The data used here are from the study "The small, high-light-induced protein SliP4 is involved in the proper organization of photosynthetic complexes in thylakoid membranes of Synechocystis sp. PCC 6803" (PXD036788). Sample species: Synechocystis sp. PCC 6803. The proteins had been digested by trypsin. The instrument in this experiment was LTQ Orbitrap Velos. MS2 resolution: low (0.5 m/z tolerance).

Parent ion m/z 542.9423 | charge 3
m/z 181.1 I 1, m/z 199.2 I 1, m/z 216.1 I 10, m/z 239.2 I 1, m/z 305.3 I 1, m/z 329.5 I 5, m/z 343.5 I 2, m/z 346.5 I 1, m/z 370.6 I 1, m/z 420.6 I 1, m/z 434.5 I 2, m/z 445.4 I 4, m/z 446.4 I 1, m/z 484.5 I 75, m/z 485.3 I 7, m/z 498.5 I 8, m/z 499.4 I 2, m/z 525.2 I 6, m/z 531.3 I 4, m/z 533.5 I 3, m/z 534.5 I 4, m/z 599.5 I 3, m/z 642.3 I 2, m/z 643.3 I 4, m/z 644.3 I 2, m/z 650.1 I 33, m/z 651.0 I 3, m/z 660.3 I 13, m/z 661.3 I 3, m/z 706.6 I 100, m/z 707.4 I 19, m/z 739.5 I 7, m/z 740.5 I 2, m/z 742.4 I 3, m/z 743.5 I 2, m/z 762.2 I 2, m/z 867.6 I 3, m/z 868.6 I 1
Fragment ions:
* 742.4 = y5
* 484.5 = y7^2+ +PK
* 599.5 = y9^2+ +DD
* 650.1 = y10^2+ +T
* 706.6 = y11^2+ +I
* 216.1 = b2 +SQ
* 660.3 = b6
* 642.3 = b6-H2O
* 643.3 = b6-NH3
* 644.3 = b6-NH3 13C
* 661.3 = b6 13C
* 743.5 = y5 13C
Likeliest peptide: SQITDDPKYYQLR (0.99)
Monoisotopic mass: 1625.8049 Da | Bond coverage: 5 of 12 | Protein match: Nitrate transport protein NrtD (nrtD, P73449) | Position in protein: 248-260 | Protein's organism: Synechocystis sp. | Residues the ladder does not order: S1-Q2, P7-K8, Y9-R13